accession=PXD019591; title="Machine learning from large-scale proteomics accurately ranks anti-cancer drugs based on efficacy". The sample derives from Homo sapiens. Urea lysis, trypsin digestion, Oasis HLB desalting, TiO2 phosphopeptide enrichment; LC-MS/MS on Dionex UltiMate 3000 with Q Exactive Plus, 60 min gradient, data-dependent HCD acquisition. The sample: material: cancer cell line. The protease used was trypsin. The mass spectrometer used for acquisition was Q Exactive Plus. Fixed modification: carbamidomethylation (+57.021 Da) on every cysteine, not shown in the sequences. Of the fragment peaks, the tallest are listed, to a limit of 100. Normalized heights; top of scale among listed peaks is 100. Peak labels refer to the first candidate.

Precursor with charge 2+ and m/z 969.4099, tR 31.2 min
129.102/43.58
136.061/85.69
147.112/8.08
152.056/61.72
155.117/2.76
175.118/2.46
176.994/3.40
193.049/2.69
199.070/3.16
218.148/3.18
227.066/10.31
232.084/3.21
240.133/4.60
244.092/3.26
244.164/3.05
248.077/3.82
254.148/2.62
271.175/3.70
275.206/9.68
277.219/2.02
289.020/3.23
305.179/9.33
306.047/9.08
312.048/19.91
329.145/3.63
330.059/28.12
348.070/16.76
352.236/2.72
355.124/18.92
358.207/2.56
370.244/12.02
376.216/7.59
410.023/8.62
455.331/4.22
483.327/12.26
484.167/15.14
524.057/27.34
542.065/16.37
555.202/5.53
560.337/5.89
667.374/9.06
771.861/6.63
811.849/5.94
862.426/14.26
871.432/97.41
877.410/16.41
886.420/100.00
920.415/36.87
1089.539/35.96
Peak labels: y1 +K 147.112, y2 +A 218.148, y3 +S 305.179, y4 +A 376.216, y8 877.410, b3 +KAA 271.175, b4 +V 370.244, b5 +L 483.327, y1-H2O 129.102, y4-H2O 358.207, b3-NH3 254.148, b4-H2O 352.236, b7-H3PO4 667.374, b15-H3PO4++ 811.849, a5 455.331, p-H3PO4++ 920.415
Likeliest peptide: KAAVLS[+79.9663]DS[+79.9663]EDEEKASAK [0.98]
Elemental formula: C73H126N20O37P2
Monoisotopic mass: 1936.8068 Da
Precursor error: -0.8 ppm
Protein match: Protein IWS1 homolog (IWS1, Q96ST2)
Precursor neutral mass: 1936.805 Da